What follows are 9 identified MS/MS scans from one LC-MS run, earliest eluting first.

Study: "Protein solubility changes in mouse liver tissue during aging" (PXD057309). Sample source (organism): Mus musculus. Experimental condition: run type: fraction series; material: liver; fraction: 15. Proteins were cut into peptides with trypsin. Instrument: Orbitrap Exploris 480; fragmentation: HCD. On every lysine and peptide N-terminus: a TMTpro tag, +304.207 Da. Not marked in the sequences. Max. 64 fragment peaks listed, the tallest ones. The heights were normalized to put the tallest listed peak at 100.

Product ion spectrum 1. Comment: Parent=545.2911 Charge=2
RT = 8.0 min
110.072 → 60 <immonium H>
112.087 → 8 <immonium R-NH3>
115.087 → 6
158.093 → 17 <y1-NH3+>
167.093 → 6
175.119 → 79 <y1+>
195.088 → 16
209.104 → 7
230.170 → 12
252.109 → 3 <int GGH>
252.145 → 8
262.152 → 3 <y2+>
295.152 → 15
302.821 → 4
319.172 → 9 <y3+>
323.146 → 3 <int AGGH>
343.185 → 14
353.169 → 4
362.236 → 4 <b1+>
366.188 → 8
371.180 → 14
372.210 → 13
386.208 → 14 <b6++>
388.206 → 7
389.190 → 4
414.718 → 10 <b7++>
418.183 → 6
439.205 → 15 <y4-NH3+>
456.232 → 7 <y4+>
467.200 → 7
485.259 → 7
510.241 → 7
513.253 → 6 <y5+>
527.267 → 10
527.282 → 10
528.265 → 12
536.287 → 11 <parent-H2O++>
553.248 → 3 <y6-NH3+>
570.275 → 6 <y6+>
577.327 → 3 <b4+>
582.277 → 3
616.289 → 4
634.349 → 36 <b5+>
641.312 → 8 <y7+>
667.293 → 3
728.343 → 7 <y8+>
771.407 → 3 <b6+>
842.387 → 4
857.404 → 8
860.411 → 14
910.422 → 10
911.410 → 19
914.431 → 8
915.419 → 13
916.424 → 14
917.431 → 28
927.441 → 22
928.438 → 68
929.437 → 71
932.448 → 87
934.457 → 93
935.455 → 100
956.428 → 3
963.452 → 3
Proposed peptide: GSAGGHGSR [0.99]

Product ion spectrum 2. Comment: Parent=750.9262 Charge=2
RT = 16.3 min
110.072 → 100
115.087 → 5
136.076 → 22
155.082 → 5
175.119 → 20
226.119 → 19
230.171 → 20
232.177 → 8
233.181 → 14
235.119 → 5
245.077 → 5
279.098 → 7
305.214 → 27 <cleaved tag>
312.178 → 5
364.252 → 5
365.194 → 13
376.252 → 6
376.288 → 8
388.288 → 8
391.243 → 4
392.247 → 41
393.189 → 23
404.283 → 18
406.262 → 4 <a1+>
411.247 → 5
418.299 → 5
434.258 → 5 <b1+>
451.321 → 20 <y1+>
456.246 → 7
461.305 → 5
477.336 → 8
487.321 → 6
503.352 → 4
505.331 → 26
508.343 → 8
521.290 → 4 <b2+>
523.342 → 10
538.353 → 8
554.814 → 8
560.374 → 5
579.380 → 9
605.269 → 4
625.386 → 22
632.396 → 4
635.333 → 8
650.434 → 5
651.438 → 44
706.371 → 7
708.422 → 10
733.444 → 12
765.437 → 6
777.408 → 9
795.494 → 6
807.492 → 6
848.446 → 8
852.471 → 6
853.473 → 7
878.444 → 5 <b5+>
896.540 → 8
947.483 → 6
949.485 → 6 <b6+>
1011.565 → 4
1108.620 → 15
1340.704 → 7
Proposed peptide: ESVEEATK [0.90]

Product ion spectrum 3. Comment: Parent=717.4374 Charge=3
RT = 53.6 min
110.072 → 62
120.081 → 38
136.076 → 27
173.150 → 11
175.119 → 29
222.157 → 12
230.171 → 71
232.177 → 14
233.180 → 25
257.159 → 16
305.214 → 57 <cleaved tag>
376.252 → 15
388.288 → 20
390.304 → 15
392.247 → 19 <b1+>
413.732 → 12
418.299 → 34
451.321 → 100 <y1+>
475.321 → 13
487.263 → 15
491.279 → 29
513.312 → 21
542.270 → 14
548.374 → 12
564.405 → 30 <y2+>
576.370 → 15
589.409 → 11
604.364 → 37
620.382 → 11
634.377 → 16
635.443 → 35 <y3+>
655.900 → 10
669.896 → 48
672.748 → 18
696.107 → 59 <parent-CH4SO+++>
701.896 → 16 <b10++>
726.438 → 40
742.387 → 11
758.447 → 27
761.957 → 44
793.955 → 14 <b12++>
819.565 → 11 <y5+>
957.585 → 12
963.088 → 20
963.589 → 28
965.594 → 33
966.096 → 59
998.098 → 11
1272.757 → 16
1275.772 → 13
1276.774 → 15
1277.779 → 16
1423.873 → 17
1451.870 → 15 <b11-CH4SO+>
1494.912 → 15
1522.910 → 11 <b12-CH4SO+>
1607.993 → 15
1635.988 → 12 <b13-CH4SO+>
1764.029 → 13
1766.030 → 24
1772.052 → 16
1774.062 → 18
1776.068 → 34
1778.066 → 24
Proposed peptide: SINRPM[Oxidation]LQAAIALK [0.90]

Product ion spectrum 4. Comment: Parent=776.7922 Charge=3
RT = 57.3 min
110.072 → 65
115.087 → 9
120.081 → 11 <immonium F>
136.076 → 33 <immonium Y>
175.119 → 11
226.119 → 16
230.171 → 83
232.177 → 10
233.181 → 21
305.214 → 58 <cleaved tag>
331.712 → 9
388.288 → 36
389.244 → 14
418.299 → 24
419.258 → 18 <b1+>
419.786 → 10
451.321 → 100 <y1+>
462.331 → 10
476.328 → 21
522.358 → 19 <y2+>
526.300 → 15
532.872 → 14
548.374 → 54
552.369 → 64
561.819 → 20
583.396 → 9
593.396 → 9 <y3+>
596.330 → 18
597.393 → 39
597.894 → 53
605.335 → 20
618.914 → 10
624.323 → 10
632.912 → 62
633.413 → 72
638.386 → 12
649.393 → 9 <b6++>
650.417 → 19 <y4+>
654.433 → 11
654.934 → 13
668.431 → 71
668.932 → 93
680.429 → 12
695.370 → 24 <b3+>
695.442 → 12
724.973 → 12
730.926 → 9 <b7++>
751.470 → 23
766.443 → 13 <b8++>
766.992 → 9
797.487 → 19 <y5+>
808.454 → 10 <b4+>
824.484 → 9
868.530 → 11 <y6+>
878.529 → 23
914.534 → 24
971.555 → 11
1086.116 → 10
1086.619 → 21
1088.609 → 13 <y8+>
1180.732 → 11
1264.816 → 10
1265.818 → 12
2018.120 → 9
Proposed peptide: NFELKGYAFGAAK [0.99]

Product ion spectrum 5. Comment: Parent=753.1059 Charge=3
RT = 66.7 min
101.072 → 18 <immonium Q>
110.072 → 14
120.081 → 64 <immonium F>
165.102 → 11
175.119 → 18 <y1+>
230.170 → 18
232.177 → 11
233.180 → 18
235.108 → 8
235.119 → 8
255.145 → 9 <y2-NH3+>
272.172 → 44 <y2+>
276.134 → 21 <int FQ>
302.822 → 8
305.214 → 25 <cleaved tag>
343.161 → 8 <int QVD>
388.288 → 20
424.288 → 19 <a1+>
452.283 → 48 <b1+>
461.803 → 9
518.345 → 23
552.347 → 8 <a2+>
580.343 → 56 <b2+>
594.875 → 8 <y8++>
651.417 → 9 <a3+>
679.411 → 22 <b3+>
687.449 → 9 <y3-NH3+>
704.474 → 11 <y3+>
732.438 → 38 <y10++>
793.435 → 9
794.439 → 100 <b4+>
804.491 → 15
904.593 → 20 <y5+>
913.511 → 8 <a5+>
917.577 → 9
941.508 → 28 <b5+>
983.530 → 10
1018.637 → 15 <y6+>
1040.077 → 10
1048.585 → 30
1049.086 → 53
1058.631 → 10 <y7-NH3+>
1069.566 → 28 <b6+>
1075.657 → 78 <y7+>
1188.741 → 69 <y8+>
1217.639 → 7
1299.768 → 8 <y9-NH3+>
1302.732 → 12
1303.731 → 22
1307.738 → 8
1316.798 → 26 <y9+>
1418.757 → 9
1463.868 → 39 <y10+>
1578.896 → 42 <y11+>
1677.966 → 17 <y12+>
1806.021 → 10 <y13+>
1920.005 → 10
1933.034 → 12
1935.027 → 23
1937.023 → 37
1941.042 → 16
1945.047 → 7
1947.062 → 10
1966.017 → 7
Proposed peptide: FQVDFQLGNSLKPR [0.99]

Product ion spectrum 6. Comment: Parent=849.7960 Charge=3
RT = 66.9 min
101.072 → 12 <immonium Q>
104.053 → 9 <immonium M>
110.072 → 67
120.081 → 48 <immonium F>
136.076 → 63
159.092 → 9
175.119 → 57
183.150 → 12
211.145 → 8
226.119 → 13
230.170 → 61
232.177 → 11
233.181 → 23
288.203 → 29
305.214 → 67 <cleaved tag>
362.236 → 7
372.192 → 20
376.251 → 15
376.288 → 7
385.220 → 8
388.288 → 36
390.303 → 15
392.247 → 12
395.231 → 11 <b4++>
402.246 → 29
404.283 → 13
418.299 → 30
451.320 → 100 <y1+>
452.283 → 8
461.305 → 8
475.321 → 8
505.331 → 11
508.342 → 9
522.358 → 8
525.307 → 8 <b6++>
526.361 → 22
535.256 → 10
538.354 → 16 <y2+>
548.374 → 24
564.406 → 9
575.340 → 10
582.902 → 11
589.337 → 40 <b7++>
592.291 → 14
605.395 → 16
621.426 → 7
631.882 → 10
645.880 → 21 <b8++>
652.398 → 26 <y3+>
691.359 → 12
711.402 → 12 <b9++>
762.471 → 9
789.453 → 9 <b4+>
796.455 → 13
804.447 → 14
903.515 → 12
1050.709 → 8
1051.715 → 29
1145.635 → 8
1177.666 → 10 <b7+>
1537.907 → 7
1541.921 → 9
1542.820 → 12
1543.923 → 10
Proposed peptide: NRVDFLQLMMNTQNSK [0.99]

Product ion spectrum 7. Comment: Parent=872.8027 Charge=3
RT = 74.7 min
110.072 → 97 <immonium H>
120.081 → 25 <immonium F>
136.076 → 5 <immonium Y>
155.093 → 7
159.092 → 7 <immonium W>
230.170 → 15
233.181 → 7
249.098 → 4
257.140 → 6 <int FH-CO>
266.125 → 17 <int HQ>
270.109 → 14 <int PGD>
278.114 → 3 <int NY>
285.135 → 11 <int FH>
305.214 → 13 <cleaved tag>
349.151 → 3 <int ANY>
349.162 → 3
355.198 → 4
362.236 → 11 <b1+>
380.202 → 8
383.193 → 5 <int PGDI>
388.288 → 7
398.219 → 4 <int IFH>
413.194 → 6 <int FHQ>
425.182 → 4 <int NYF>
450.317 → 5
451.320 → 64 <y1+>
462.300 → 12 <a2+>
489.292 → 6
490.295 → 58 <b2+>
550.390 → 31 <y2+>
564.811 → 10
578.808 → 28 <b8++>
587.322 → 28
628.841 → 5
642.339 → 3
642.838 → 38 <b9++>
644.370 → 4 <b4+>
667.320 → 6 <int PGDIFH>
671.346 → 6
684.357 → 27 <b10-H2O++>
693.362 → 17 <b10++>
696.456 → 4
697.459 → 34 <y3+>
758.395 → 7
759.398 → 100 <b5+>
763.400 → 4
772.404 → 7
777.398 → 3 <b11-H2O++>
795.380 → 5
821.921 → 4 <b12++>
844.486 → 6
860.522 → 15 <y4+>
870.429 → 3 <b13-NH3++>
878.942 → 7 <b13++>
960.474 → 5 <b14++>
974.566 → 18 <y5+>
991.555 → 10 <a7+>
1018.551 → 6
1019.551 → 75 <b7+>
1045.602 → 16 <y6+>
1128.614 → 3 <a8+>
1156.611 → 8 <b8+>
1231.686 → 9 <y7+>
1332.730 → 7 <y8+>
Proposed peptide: GQPGDIFHQTWANYFVK [0.99]

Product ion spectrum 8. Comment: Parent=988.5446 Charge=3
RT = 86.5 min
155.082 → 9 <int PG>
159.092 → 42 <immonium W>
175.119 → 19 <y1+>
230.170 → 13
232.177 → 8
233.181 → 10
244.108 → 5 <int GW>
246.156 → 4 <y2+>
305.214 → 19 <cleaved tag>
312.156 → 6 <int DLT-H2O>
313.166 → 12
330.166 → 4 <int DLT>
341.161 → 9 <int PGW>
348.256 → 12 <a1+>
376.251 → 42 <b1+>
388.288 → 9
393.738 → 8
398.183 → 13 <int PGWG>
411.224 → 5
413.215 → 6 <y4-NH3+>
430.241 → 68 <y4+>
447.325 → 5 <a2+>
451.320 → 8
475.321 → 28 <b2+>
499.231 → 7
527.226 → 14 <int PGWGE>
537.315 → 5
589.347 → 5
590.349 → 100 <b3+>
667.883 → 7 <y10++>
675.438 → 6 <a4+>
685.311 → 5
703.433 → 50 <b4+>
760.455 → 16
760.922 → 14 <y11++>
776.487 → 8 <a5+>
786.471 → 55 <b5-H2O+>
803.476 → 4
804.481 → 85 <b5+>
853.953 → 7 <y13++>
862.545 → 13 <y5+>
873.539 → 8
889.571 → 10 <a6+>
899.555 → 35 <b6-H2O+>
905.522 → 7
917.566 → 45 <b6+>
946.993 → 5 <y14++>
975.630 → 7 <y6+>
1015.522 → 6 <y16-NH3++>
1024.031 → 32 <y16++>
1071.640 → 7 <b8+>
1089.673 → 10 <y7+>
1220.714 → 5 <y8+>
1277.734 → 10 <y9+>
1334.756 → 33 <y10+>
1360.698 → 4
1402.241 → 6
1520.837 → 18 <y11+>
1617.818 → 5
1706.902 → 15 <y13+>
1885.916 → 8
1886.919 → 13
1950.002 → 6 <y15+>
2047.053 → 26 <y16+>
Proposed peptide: AVDLTLPGWGEWGGMNLKPSAR [0.99]

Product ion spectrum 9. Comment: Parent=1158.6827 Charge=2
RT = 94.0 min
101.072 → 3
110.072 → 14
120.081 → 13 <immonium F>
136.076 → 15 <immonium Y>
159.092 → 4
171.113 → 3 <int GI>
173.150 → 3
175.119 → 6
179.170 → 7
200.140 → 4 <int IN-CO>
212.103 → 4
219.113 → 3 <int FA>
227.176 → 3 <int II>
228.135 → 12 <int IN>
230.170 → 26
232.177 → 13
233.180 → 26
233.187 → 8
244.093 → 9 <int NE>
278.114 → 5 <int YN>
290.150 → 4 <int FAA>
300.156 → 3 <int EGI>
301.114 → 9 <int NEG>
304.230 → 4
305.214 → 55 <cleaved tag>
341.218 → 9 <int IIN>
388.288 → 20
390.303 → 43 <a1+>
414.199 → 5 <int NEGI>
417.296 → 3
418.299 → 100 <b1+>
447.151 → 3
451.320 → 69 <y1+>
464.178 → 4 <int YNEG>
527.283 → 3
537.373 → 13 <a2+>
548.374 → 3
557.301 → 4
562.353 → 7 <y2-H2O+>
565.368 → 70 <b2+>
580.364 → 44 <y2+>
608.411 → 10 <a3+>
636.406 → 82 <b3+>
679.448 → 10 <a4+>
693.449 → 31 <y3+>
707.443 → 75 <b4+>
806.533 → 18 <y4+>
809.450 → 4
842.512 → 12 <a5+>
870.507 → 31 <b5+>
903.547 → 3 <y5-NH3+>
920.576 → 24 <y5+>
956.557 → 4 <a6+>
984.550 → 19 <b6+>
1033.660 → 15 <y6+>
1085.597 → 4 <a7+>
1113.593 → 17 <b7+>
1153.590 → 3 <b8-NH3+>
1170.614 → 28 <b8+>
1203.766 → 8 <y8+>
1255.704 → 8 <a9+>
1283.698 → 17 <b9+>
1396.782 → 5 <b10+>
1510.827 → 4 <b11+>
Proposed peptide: LFAAYNEGIINLLEK [0.99]